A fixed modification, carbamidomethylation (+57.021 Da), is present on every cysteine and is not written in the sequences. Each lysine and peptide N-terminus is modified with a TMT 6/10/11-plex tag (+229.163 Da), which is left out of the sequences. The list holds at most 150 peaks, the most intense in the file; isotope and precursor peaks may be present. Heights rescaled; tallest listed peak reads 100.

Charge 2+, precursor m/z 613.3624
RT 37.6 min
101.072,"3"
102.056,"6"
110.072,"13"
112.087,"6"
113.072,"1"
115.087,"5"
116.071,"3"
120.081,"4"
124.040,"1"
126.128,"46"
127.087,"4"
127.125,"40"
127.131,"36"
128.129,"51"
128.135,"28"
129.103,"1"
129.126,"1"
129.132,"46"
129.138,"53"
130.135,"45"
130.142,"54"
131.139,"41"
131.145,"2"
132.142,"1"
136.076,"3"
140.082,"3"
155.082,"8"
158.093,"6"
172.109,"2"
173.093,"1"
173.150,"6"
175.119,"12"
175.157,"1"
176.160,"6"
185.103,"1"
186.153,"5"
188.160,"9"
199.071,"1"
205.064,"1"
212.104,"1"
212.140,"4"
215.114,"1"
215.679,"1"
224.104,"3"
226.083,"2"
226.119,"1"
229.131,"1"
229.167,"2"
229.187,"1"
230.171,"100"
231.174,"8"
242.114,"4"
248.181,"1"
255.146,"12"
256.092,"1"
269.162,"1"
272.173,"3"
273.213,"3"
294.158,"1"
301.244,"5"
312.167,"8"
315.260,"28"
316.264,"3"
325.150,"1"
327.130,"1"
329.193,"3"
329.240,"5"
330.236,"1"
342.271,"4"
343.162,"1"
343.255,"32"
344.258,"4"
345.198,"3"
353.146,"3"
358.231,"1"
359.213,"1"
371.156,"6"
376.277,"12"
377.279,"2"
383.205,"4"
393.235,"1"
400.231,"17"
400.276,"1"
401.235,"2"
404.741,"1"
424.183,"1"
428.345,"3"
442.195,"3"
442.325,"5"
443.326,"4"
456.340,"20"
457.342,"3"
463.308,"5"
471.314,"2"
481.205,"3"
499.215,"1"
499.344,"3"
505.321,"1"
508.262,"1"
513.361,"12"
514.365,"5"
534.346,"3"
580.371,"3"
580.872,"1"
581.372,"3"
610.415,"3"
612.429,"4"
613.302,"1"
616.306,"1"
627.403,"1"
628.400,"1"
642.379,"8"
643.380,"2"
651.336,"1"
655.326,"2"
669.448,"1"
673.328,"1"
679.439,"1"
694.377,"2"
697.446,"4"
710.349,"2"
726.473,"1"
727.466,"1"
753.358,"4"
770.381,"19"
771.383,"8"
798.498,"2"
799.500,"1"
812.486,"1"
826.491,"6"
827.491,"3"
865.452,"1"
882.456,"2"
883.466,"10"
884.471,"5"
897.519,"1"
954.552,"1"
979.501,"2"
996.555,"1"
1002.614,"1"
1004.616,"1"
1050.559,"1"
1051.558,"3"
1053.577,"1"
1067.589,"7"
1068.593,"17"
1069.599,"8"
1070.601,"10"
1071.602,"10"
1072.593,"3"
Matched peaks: 102.056 = Imm-E | 112.087 = Imm-R-NH3 | 126.128 = tag reporter | 127.125 = tag reporter | 127.131 = tag reporter | 128.129 = tag reporter | 128.135 = tag reporter | 129.126 = tag reporter | 129.132 = tag reporter | 129.138 = tag reporter | 130.135 = tag reporter | 130.142 = tag reporter | 131.139 = tag reporter | 131.145 = tag reporter | 132.142 = tag reporter iso1 | 158.093 = y_1-NH3+ | 175.119 = y_1+ | 224.104 = internal-PGS-H2O | 226.119 = internal-AGP | 230.171 = intact tag | 231.174 = intact tag iso1 | 242.114 = internal-PGS | 255.146 = y_2-NH3+ | 272.173 = y_2+ | 312.167 = y_3-NH3+ | 315.260 = a_1+ | 316.264 = a_1+ iso1 | 329.193 = y_3+ | 343.255 = b_1+ | 344.258 = b_1+ iso1 | 371.156 = internal-PGSE | 383.205 = y_4-NH3+ | 400.231 = y_4+ | 401.235 = y_4+ iso1 | 428.345 = a_2+ | 442.195 = internal-PGSEA | 456.340 = b_2+ | 457.342 = b_2+ iso1 | 499.215 = internal-PGSEAG | 610.415 = b_4+ | 616.306 = y_6+ | 669.448 = a_5+ | 673.328 = y_7+ | 679.439 = b_5-H2O+ | 697.446 = b_5+ | 753.358 = y_8-NH3+ | 770.381 = y_8+ | 771.383 = y_8+ iso1 | 798.498 = a_6+ | 799.500 = a_6+ iso1 | 826.491 = b_6+ | 827.491 = b_6+ iso1 | 865.452 = y_9-H2O+ | 883.466 = y_9+ | 884.471 = y_9+ iso1 | 897.519 = b_7+ | 954.552 = b_8+
Candidates, best first:
1) ILPGSEAGPR, probability 99%
Modifications: only the fixed ones
Monoisotopic mass: 1224.7029 Da
Mass error: +6.0 ppm
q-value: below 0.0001
Stretches of unproven order: none

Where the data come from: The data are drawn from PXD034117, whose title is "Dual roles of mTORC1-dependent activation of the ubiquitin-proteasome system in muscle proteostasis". Origin (species): Mus musculus. Experimental condition: material: skeletal muscle. The protein sample was treated with trypsin for digestion. Acquisition was done on Q Exactive HF.